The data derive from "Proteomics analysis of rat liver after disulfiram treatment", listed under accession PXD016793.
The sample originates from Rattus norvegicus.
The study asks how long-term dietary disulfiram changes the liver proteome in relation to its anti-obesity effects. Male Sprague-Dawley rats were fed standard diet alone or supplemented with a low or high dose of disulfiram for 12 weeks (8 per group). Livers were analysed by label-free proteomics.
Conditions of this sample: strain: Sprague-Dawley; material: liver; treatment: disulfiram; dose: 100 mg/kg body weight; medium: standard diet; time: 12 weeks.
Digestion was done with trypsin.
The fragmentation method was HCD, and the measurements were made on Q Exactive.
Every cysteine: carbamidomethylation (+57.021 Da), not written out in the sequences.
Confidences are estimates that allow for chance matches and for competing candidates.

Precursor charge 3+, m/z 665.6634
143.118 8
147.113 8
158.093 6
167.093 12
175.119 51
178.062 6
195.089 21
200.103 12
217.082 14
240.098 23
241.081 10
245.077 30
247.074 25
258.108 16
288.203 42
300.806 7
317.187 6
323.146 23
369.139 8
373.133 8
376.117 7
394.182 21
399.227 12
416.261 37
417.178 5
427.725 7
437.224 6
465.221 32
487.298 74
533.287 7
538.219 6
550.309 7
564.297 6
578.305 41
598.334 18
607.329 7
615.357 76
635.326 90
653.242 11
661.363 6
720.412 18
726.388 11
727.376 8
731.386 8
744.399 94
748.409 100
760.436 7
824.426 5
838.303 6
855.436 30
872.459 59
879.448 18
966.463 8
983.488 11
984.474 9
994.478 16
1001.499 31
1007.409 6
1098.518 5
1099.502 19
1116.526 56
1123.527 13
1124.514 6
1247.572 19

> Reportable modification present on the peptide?
None to report.

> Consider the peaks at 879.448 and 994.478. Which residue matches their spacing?
The spacing comes out at 115.030. That corresponds to aspartate (D), residue mass 115.027.

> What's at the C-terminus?
Arginine, symbol R.

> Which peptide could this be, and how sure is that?
GHQAALGLMDEQEQAQLR
P(correct): 0.99

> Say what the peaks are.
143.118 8 ?
147.113 8 ?
158.093 6 y_1-NH3
167.093 12 a_2
175.119 51 y_1
178.062 6 ?
195.089 21 b_2
200.103 12 int QA
217.082 14 int DE-CO
240.098 23 int EQ-H2O
241.081 10 ?
245.077 30 int DE
247.074 25 int MD
258.108 16 int EQ
288.203 42 y_2
300.806 7 ?
317.187 6 ?
323.146 23 b_3
369.139 8 ?
373.133 8 int DEQ
376.117 7 int MDE
394.182 21 b_4
399.227 12 ?
416.261 37 y_3
417.178 5 int GLMD
427.725 7 y_7-H2O(2+)
437.224 6 a_5
465.221 32 b_5
487.298 74 y_4
533.287 7 ?
538.219 6 ?
550.309 7 a_6
564.297 6 ?
578.305 41 b_6
598.334 18 y_5-NH3
607.329 7 a_7
615.357 76 y_5
635.326 90 b_7
653.242 11 ?
661.363 6 ?
720.412 18 a_8
726.388 11 y_6-H2O
727.376 8 y_6-NH3
731.386 8 b_8-NH3
744.399 94 y_6
748.409 100 b_8
760.436 7 ?
824.426 5 ?
838.303 6 ?
855.436 30 y_7-NH3
872.459 59 y_7
879.448 18 b_9
966.463 8 ?
983.488 11 y_8-H2O
984.474 9 y_8-NH3
994.478 16 b_10
1001.499 31 y_8
1007.409 6 ?
1098.518 5 y_9-H2O
1099.502 19 y_9-NH3
1116.526 56 y_9
1123.527 13 b_11
1124.514 6 ?
1247.572 19 y_10

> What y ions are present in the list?
y1, y2, y3, y4, y5, y6, y7, y8, y9 and y10.